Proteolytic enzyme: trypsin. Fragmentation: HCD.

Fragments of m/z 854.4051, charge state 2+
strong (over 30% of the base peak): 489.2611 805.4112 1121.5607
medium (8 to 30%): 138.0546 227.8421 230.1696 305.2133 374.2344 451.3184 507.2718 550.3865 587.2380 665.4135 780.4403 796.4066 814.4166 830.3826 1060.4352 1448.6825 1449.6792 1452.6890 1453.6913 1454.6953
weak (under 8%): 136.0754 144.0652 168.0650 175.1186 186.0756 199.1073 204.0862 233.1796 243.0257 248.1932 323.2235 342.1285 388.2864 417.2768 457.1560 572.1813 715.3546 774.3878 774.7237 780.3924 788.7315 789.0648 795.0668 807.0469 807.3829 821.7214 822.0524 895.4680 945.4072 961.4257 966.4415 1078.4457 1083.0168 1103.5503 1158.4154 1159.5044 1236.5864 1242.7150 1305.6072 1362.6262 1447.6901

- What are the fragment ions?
  805.4112: prec-H3PO4^2+, 1121.5607: y_7, 489.2611: b_2-H3PO4, 451.3184: y_1, 550.3865: y_2, 587.2380: b_2, 1060.4352: b_7-H3PO4, 305.2133: intact tag, 665.4135: y_3, 780.4403: y_4, 830.3826: b_5-H3PO4, 1159.5044: b_8-H3PO4, 945.4072: b_6-H3PO4, 895.4680: y_5, 572.1813: int. PEDDD, 1236.5864: y_8, 1103.5503: y_7-H2O, 715.3546: b_4-H3PO4, 342.1285: int. DPE, 457.1560: int. DPED, 1158.4154: b_7

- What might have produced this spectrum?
  (tmtpro)-S(ph)DPEDDDVK(tmtpro)
Confidence in the match: near certain
Lower-ranked matches: none in contention

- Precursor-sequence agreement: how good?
  Calculated m/z: 854.4021; error: +3.5 ppm.